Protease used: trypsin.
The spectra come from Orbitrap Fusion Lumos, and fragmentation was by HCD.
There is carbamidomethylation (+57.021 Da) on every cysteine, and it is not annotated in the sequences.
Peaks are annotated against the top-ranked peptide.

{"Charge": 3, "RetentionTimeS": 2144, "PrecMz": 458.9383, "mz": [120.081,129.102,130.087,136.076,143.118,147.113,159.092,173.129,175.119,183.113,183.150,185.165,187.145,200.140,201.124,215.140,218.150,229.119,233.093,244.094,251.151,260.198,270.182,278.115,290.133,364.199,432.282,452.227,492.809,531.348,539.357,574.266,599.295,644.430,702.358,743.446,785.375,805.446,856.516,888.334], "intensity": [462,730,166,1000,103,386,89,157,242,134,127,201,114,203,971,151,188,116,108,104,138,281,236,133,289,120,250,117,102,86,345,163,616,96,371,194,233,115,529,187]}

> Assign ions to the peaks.
147.113 = y1 +K; 218.150 = y2 +A; 432.282 = y4 +TL; 531.348 = y5 +V; 644.430 = y6 +L; 856.516 = y8 +PD; 492.809 = y9²⁺ +K; 278.115 = b2 +YN; 129.102 = y1-H2O; 130.087 = y1-NH3; 200.140 = y2-H2O; 201.124 = y2-NH3; 136.076 = Y immonium

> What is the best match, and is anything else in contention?
YNIKPDLVTLAK
Estimated probability: 0.99

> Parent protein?
Gamma-aminobutyrate transaminase POP2, mitochondrial (POP2, Q94CE5), residues 316 to 327 (other genes whose proteins hold it: 2).

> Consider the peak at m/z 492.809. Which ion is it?
For m/z 492.809, the assignment is y9²⁺: the last 9 residues (KPDLVTLAK), charge 2+.